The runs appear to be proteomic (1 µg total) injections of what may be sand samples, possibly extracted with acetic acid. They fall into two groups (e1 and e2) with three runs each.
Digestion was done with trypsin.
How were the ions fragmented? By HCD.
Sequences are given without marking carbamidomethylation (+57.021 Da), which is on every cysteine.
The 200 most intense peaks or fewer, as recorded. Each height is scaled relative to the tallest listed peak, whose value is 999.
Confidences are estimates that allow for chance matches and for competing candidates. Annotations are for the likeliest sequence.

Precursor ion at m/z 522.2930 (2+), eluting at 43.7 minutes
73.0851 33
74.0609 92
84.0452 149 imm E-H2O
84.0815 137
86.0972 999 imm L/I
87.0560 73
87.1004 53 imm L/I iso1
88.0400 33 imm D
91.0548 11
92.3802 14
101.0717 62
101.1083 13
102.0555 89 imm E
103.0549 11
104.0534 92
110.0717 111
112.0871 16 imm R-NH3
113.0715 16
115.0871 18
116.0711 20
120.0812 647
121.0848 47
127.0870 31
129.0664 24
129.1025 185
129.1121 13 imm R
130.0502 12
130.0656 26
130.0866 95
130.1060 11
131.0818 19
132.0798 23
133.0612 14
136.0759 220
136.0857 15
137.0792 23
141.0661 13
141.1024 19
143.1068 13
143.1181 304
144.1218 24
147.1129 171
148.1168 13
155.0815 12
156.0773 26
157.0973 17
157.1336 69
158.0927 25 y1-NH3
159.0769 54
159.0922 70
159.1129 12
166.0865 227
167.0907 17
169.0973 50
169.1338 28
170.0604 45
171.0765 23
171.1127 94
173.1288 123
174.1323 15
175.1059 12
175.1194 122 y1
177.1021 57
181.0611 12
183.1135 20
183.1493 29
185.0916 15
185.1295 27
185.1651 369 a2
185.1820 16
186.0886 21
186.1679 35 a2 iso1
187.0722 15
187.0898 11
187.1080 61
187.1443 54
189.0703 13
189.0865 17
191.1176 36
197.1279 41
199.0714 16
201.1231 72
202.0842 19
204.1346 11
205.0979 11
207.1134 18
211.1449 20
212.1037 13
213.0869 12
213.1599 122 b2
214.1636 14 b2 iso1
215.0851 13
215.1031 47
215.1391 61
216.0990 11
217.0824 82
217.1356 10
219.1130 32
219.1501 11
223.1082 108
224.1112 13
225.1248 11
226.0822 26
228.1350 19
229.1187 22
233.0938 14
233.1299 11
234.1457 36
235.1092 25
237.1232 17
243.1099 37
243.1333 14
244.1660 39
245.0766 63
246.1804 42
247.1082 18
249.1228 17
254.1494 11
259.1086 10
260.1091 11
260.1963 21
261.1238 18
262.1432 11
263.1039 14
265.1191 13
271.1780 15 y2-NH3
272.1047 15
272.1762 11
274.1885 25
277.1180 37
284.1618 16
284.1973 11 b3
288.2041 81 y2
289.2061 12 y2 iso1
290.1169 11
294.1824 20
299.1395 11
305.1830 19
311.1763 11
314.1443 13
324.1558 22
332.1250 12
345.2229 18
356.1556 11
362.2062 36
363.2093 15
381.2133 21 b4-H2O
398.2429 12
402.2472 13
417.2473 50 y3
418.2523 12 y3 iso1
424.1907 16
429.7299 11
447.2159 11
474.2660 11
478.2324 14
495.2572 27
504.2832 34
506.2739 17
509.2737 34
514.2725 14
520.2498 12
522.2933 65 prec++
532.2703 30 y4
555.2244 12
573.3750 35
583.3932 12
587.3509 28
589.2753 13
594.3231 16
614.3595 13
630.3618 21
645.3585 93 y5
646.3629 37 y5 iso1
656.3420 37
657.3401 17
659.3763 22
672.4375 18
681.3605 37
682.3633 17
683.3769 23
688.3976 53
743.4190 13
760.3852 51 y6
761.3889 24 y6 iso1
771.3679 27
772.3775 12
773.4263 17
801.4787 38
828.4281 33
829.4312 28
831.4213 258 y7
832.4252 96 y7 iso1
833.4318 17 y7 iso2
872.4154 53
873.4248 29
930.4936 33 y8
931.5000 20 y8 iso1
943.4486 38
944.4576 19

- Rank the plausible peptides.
  LVADLDELR
Match confidence: near certain
Alternatives: none close

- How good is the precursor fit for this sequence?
  +5.3 ppm, based on a calculated m/z of 522.2902.